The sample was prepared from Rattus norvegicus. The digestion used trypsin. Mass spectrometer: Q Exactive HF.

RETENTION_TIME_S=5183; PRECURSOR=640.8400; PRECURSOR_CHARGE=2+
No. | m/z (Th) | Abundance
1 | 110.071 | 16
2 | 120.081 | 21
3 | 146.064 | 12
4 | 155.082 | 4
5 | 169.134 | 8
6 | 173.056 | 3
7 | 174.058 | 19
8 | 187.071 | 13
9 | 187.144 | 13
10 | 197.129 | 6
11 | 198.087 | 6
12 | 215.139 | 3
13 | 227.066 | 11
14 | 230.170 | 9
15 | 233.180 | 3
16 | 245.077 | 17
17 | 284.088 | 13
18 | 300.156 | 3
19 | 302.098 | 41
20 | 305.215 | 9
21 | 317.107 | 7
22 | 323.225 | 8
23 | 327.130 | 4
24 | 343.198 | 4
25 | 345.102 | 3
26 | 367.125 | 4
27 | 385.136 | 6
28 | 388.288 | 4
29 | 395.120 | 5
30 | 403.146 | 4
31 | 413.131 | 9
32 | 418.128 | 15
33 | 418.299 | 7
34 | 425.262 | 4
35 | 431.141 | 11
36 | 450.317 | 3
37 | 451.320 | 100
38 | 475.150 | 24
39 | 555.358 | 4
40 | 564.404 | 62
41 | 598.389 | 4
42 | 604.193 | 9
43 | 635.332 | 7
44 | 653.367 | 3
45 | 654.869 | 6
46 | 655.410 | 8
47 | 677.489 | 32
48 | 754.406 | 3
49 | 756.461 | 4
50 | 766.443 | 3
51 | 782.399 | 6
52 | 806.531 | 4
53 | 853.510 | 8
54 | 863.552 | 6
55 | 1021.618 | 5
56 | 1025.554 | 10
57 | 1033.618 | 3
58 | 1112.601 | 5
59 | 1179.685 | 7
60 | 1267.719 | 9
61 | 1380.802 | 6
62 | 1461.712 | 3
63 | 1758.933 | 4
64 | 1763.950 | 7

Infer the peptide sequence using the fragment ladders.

The precursor, m/z 640.8400 with charge state 2+, has neutral mass 1279.665 Da.

The y ions, taken from the C-terminus, build up from water plus a proton (19.018):
y1 451.320: +432.302 = K(+304.21)
y2 564.404: +113.084 = L/I
y3 677.489: +113.085 = L/I
y4 806.531: +129.042 = E
y5 863.552: +57.021 = G
Step from the last y ion to MH+: 417.12 = unidentified residues

b series from the N-terminal end, starting value H+ (1.007):
b1 174.058: +173.051 = M with the terminal +42.01
b3 418.128: +244.070 = a gap that fits D + E, or M(+15.99) + P (order open)
b4 475.150: +57.022 = G
b5 604.193: +129.043 = E
From the last b ion up to MH+ less water: 658.47 = unidentified residues

Putting the steps together: [Acetyl]-M[244.070 Da]GELLK[TMTpro]. This is not a full sequence. Read L as L or I.

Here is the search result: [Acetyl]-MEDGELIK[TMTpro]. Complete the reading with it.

244.070 Da is ED, whose residues add up to 244.070.
Its calculated mass is 1279.665 Da, and the precursor gives 1279.665.

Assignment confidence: 0.99
Marked peaks:
- a1, 146.06
- int(DG), 173.06
- b1, 174.06
- int(GE), 187.07
- int(ED-H2O), 227.07
- int(ED), 245.08
- int(EDG-H2O), 284.09
- int(GEL), 300.16
- int(EDG), 302.10
- whole tag, 305.22
- b3, 418.13
- int(EDGE), 431.14
- y1, 451.32
- b4, 475.15
- y2, 564.40
- b5, 604.19
- y3, 677.49
- y4, 806.53
- y5, 863.55